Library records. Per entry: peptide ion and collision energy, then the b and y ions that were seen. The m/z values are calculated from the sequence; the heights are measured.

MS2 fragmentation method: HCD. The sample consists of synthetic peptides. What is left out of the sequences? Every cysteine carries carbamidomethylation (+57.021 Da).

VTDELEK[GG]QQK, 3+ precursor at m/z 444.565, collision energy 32
138.0893 7 y2^2
147.1128 38 y1
201.1234 31 b2
275.1714 18 y2
316.1503 7 b3
323.1876 2 y4^2
403.2299 26 y3
444.2509 17 y6^2
445.1929 10 b4
508.7722 3 y7^2
529.2617 3 b8^2
558.2770 3 b5
566.2856 8 y8^2
593.2910 5 b9^2
616.8095 9 y9^2
645.3679 81 y4
687.3196 2 b6
774.4105 100 y5
887.4945 69 y6
1016.5371 28 y7
1131.5641 7 y8

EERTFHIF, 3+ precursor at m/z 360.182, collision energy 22
166.0863 100 y1
279.1703 13 y2
400.6879 19 b6^2
410.7269 24 y6^2
416.2292 34 y3
457.2299 7 b7^2
475.2481 20 y7^2
563.2977 31 y4
663.3097 6 b5
664.3453 9 y5

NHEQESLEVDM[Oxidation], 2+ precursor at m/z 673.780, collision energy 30
166.0532 60 y1
252.1091 14 b2
281.0802 100 y2
363.1461 4 b6^2
380.1486 15 y3
381.1517 12 b3
509.2103 12 b4
638.2529 18 b5
725.2849 16 b6
838.3690 17 b7
967.4116 54 b8
1066.4800 18 b9
1181.5070 10 b10

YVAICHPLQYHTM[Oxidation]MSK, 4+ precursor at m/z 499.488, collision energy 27
263.1390 12 b2
334.1761 2 b3
375.6673 2 y6^2
417.8669 2 y10^3
512.2207 2 y4
516.8967 14 y12^3
554.5914 9 y13^3
578.2704 100 y14^3
611.2933 18 y15^3
613.2684 5 y5
626.2966 18 y10^2
694.8261 9 y11^2
750.3273 2 y6
774.8414 14 y12^2
831.3835 2 y13^2
866.9020 1 y14^2
913.3906 1 y7
1251.5861 1 y10